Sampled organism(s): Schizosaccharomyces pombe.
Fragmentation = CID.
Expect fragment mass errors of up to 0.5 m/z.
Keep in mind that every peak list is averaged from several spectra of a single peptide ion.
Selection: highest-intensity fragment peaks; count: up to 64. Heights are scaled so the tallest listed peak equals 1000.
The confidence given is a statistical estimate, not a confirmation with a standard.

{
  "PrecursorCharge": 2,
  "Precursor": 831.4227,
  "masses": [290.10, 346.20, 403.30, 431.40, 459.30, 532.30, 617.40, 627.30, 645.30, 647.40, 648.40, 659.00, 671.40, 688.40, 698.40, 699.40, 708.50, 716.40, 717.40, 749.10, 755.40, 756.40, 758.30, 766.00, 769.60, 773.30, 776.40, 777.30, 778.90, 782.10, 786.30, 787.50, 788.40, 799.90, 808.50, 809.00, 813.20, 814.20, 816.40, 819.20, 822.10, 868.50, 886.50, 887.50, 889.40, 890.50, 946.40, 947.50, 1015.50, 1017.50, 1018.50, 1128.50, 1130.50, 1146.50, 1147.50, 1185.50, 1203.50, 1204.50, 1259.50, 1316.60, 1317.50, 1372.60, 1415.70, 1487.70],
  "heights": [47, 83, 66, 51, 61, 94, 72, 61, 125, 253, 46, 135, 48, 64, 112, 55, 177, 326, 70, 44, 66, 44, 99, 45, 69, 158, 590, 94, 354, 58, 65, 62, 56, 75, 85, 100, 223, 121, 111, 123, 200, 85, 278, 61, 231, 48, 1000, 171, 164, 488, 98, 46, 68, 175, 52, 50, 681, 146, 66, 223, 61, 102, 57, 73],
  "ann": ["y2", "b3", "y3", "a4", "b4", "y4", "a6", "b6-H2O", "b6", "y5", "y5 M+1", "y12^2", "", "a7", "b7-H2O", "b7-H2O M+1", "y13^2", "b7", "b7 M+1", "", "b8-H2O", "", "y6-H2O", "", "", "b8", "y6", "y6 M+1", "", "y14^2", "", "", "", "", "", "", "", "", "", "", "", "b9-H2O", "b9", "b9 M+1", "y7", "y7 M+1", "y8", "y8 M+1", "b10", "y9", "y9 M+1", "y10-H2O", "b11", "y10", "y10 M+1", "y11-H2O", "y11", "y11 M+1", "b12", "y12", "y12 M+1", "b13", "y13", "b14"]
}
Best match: VFVLGEAGIEDELDR, high, 99%
Mods: none
Elemental formula: C73H116N18O26
Calculated mass: 1660.8308 Da
From protein: 4-nitrophenylphosphatase (pho2, Q00472)
Protein positions: 106-120
Order not shown by the fragments: none